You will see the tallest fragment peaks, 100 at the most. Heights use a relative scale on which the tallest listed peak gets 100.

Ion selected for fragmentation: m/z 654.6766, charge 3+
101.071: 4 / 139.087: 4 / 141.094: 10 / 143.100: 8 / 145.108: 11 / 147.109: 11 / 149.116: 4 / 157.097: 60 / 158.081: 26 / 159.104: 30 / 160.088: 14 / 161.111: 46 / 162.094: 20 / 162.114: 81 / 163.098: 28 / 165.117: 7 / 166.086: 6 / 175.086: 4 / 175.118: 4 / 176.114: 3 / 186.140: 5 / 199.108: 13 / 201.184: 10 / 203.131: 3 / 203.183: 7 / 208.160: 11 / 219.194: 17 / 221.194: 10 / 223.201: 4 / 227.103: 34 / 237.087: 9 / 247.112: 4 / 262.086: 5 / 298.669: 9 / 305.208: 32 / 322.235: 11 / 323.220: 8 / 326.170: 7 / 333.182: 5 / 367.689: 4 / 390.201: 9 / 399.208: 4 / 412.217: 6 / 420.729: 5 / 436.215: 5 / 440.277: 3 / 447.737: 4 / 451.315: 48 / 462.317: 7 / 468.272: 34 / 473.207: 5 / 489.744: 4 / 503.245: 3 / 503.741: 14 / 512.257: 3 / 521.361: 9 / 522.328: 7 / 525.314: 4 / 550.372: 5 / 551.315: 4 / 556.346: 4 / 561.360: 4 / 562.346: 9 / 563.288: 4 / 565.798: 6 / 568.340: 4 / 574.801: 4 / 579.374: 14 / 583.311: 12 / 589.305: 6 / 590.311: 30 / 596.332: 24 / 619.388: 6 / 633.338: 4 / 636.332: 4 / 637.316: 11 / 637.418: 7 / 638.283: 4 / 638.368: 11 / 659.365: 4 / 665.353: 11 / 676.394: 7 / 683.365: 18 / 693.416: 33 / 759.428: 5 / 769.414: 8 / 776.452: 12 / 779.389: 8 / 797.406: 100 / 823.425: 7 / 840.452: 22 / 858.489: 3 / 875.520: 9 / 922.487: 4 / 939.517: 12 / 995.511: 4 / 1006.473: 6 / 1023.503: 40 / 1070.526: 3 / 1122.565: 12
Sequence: [iTRAQ8plex]-YQSNPEVM[Oxidation]NQK[iTRAQ8plex]
Match confidence: very high, 99%
Elemental formula: C70[13C]14H136N22[15N]2O27S | Precursor mass error: -3.0 ppm | Intensity explained: 40% | Bonds covered: 9 of 10 | Protein match: Membrane insertase YidC/Oxa/ALB C-terminal domain-containing protein (PTTT1_LOCUS26749, A0A8J9X7K6) | Residues: 168-178 | Species: Phaeodactylum tricornutum | Observed mass: 1961.008 Da
Peak annotations: 451.315 = y1; 579.374 = y2; 693.416 = y3; 840.452 = y4; 420.729 = y4++; 939.517 = y5; 583.311 = y7++; 468.272 = b1; 596.332 = b2; 683.365 = b3; 797.406 = b4; 1023.503 = b6; 1122.565 = b7; 561.360 = y2-H2O; 562.346 = y2-NH3; 676.394 = y3-NH3; 776.452 = y4-CH4SO; 823.425 = y4-NH3; 412.217 = y4-NH3++; 875.520 = y5-CH4SO; 922.487 = y5-NH3; 551.315 = y7-CH4SO++; 574.801 = y7-NH3++; 665.353 = b3-H2O; 779.389 = b4-H2O; 1006.473 = b6-NH3; 440.277 = a1; 568.340 = a2; 769.414 = a4; 995.511 = a6; 633.338 = parent-CH4SO+++; 326.170 = int(PEV); 473.207 = int(PEVM[Oxidation]); 101.071 = Q immonium

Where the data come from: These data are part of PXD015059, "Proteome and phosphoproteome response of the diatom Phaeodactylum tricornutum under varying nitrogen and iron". Organism of origin: Phaeodactylum tricornutum. The sample: material: cells. The sample was digested using trypsin. Source instrument: LTQ Orbitrap Velos.